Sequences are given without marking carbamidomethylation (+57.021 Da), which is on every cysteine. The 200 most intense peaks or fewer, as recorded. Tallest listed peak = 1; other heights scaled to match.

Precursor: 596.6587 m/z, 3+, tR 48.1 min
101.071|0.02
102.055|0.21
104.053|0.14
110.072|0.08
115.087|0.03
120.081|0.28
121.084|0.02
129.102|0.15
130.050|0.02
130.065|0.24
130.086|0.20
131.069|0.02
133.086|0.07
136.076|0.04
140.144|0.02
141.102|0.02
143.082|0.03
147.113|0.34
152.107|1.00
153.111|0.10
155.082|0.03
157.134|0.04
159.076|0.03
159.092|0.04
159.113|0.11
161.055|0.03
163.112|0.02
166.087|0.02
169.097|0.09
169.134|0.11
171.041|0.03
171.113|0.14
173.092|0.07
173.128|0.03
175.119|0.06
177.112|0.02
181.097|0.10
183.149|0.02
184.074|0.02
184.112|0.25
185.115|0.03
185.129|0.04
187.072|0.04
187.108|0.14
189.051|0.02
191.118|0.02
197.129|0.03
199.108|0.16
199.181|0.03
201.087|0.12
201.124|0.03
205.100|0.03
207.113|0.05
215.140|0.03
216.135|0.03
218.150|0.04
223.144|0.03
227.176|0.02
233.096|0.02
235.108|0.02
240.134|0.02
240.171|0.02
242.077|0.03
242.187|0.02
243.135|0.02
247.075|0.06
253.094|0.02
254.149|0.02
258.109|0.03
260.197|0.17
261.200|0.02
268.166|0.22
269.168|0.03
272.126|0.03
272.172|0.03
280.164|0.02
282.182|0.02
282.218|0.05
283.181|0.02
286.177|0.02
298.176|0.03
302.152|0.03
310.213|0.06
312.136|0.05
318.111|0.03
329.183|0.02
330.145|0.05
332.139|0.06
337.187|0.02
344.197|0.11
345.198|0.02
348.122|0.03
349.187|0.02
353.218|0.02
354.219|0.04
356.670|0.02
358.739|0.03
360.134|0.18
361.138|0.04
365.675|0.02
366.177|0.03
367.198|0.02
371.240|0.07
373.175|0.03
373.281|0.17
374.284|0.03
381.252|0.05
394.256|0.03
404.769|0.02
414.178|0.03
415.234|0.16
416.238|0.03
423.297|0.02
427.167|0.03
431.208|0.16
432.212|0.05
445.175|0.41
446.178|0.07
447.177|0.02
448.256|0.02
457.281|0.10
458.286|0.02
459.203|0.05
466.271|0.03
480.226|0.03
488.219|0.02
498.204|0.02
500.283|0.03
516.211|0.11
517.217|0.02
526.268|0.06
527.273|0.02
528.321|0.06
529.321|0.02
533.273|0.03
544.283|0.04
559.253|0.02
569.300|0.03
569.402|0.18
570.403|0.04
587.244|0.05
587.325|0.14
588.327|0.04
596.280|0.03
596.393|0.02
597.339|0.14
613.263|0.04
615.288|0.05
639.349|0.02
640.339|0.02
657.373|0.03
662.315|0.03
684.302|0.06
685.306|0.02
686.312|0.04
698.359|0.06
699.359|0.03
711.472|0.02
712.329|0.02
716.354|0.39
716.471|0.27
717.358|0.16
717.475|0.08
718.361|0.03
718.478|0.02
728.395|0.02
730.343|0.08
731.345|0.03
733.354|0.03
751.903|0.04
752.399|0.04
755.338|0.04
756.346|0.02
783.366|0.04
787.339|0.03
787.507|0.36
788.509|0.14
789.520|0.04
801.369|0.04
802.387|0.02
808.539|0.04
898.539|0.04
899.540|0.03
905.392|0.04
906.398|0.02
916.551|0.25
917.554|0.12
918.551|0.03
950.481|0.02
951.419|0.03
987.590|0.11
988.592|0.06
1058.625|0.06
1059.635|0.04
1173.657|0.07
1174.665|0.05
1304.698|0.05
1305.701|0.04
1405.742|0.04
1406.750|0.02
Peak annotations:
* 102.055 = E immonium
* 104.053 = M immonium
* 120.081 = F immonium
* 121.084 = F immonium isotope
* 129.102 = y1-H2O
* 130.086 = y1-NH3
* 147.113 = y1
* 159.113 = a2
* 169.097 = b2-H2O
* 187.108 = b2
* 242.187 = y2-H2O
* 258.109 = internal DAA
* 260.197 = y2
* 261.200 = y2 isotope
* 268.166 = b3-H2O
* 269.168 = b3-H2O isotope
* 272.126 = internal AAE
* 280.164 = internal VPT-H2O
* 286.177 = b3
* 298.176 = internal VPT
* 318.111 = internal MDA
* 348.122 = internal TMD
* 358.739 = y5++
* 373.281 = y3
* 374.284 = y3 isotope
* 394.256 = y6++
* 415.234 = internal AFK[Crotonyl]
* 416.238 = internal AFK[Crotonyl] isotope
* 423.297 = internal K[Crotonyl]LI
* 445.175 = internal PTMD
* 446.178 = internal PTMD isotope
* 447.177 = internal PTMD 2nd isotope
* 457.281 = internal FK[Crotonyl]L
* 458.286 = internal FK[Crotonyl]L isotope
* 466.271 = b5-H2O
* 516.211 = internal PTMDA
* 517.217 = internal PTMDA isotope
* 528.321 = internal AFK[Crotonyl]L
* 529.321 = internal AFK[Crotonyl]L isotope
* 569.402 = y4
* 570.403 = y4 isotope
* 587.325 = y10++
* 712.329 = b7-H2O
* 716.471 = y5
* 717.475 = y5 isotope
* 718.478 = y5 2nd isotope
* 730.343 = b7
* 731.345 = b7 isotope
* 751.903 = y13++
* 752.399 = y13++ isotope
* 783.366 = b8-H2O
* 787.507 = y6
* 788.509 = y6 isotope
* 898.539 = y7-H2O
* 899.540 = y7-H2O isotope
* 916.551 = y7
* 917.554 = y7 isotope
* 918.551 = y7 2nd isotope
* 987.590 = y8
* 988.592 = y8 isotope
* 1058.625 = y9
* 1059.635 = y9 isotope
* 1173.657 = y10
* 1174.665 = y10 isotope
* 1304.698 = y11
* 1305.701 = y11 isotope
* 1405.742 = y12
* 1406.750 = y12 isotope
First choice: VSVPTMDAAEAFK[Crotonyl]LIK
Match confidence: very high
Other candidates: n/a
Modified residues: crotonylation on K13
Chemical formula: C82H134N18O24S
Calculated monoisotopic mass: 1786.9539 Da
Explained intensity: 46%
Protein match: 4-hydroxy-3-methylbut-2-en-1-yl diphosphate synthase (flavodoxin) (ispG, P62622)
Taxon: Escherichia coli
Measured neutral mass: 1786.954 Da
Residues whose order the peaks leave open: V1-S2

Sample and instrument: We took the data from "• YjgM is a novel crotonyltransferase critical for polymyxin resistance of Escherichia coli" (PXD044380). Sample: Escherichia coli. Enzyme used for proteolysis: trypsin. Data were collected with HCD fragmentation on Q Exactive.